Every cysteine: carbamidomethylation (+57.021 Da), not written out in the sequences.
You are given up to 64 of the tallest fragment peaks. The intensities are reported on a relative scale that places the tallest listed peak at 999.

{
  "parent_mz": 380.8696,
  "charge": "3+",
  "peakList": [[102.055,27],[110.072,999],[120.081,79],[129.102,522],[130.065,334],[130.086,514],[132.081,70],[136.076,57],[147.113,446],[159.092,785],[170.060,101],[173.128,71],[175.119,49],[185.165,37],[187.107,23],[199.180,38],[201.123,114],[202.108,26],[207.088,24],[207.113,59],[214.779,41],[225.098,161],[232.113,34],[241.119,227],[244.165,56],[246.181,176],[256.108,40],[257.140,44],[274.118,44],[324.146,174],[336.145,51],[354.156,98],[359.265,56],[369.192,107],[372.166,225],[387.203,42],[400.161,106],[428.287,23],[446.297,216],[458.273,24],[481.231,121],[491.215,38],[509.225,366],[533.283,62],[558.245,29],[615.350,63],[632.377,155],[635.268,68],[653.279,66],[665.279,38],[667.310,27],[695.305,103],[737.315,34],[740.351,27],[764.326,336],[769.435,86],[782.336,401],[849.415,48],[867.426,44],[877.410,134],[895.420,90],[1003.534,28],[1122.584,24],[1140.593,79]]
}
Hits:
* HSFHWSLVK (secure)
Mods: none; Formula: C55H77N15O12; Calculated mass: 1139.5876 Da; Precursor mass error: -0.6 ppm; Intensity explained: 80%; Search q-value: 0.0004; Measured neutral mass: 1139.587 Da
Peaks accounted for: {"imm H": 110.07, "imm F": 120.08, "y1-H2O+": 129.10, "y1-NH3+": 130.09, "y1+": 147.11, "imm W": 159.09, "internal SL-CO": 173.13, "internal SL": 201.12, "b2-H2O+": 207.09, "b2+": 225.10, "y2+": 246.18, "internal WS-H2O": 256.11, "internal WS": 274.12, "internal HW": 324.15, "b3-H2O+": 354.16, "y3+": 359.27, "internal WSL-H2O": 369.19, "b3+": 372.17, "internal WSL": 387.20, "y4-H2O+": 428.29, "y4+": 446.30, "a4+": 481.23, "b4-H2O+": 491.22, "b4+": 509.23, "internal SFHW": 558.25, "y5-NH3+": 615.35, "y5+": 632.38, "a5+": 667.31, "b5+": 695.31, "b6-H2O+": 764.33, "y6+": 769.44, "b6+": 782.34, "a7+": 867.43, "b7-H2O+": 877.41, "b7+": 895.42, "y8+": 1003.53, "p+": 1140.59}

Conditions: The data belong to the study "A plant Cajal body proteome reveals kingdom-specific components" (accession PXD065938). The sample was obtained from Nicotiana benthamiana. Formaldehyde-fixed leaves; FANS then FAPS of CoilinA-GFP particles, ultracentrifugation; or TurboID biotin labelling with streptavidin enrichment. SDS-PAGE in-gel digestion, C18 StageTips; nanoLC-MS/MS on Exploris 480 (top20 HCD) or Q Exactive HF (top7). Sample conditions: material: leaf; extract: streptavidin-enriched biotinylated proteins; treatment: biotin labelling; method: Q Exactive HF, top7; pooled peak list. Protein digestion was performed with trypsin. These are deconvoluted peaks, so an ion of higher charge, the precursor included, can appear at its 1+ m/z.